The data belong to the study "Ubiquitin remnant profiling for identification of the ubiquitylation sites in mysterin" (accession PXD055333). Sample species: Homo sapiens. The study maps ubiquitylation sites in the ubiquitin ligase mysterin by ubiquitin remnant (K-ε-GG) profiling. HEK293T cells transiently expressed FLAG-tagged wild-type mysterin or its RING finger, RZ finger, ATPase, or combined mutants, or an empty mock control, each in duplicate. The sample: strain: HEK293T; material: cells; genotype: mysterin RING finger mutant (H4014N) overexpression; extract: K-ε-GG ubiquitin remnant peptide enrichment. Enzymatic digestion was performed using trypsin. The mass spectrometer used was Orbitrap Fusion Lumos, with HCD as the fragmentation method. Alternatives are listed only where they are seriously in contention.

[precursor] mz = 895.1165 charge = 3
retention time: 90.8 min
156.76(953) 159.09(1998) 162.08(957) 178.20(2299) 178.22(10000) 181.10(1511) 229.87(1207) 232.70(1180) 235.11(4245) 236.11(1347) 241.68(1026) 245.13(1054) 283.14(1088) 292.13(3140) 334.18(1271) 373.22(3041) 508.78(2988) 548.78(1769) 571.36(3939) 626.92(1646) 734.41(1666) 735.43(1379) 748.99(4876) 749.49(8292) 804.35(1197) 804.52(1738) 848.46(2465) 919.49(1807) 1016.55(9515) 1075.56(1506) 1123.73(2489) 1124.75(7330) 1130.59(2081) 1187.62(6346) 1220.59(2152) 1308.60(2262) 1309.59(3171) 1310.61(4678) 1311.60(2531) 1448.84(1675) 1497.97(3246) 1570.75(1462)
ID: YTADGK[GG]EVLEYLGNPANYPVSIR
Assignment confidence: 90%
Competing matches: n/a
Formula: C120H183N31O39 | Precursor mass error: -0.5 ppm | Share of listed intensity explained: 28% | Bonds covered: 8 of 22 | Protein: Trafficking protein particle complex subunit 4 (TRAPPC4, Q9Y296) | Residues: 75-97 | Neutral mass: 2682.328 Da | Residues whose order the peaks leave open: Y1-E10, Y11-L12, P19-R23
Peak identities: 1016.55 [y9]; 1187.62 [y11]; 571.36 [y5]; 508.78 [y9^2+]; 848.46 [y7]; 1220.59 [b10]; 1130.59 [y10]; 919.49 [y8]; 734.41 [y6]; 283.14 [int. NPA]